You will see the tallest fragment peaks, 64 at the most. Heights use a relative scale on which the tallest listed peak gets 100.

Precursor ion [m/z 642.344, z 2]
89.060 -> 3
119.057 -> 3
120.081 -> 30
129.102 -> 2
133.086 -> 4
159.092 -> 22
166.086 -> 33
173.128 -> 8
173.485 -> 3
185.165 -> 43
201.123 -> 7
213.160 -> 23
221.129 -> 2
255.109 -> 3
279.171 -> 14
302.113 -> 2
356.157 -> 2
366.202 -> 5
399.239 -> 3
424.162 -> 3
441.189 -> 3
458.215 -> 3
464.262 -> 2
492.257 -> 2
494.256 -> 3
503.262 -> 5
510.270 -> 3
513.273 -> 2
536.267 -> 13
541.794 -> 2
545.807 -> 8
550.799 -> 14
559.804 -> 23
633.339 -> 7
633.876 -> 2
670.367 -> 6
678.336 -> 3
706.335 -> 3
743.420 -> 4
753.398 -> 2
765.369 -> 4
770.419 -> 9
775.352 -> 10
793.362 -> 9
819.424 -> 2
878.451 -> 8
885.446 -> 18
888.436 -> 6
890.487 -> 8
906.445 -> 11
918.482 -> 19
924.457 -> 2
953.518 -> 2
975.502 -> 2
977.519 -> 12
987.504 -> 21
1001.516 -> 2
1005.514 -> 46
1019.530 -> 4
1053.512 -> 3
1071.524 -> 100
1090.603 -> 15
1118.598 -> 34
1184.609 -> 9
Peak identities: y1 +F 166.086 | y2 +L 279.171 | y3 +S 366.202 | y4 +F 513.273 | y6 +RT 770.419 | y7 +D 885.446 | y8 +W 1071.524 | y8++ 536.267 | y9 +L 1184.609 | b2 +VL 213.160 | b3 +W 399.239 | b5 +DR 670.367 | b7 +TF 918.482 | b8 +S 1005.514 | b8++ 503.262 | b9 +L 1118.598 | b9++ 559.804 | y8-H2O 1053.512 | b6-H2O 753.398 | b8-H2O 987.504 | b8-H2O++ 494.256 | b9-H2O++ 550.799 | a2 185.165 | a7 890.487 | a8 977.519 | a9 1090.603 | p-H2O++ 633.339 | internal-SL-CO 173.128 | internal-SL 201.123 | internal-WD 302.113 | internal-WDR 458.215 | internal-RTFS 492.257 | Imm-F 120.081 | Imm-W 159.092
Top hit: VLWDRTFSLF
Match confidence: almost certain
Modifications: none
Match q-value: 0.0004
Protein: Signal transducer and activator of transcription 1-alpha/beta (STAT1, P42224)
Position in protein: 300-309
Species: Homo sapiens
Order taken from the database: none

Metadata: The sample derives from Homo sapiens. Experimental condition: run type: fraction series; strain: SK-N-MC expressing HLA-A*02:01; material: cells; health: Ewing sarcoma; treatment: interferon gamma; dose: 100 IU/mL; time: 24 h; extract: HLA class I peptides (bb7.2 immunoprecipitation); fraction: 8. Digestion: none; peptides measured without protease treatment. Instrument: Orbitrap Fusion; fragmentation: HCD.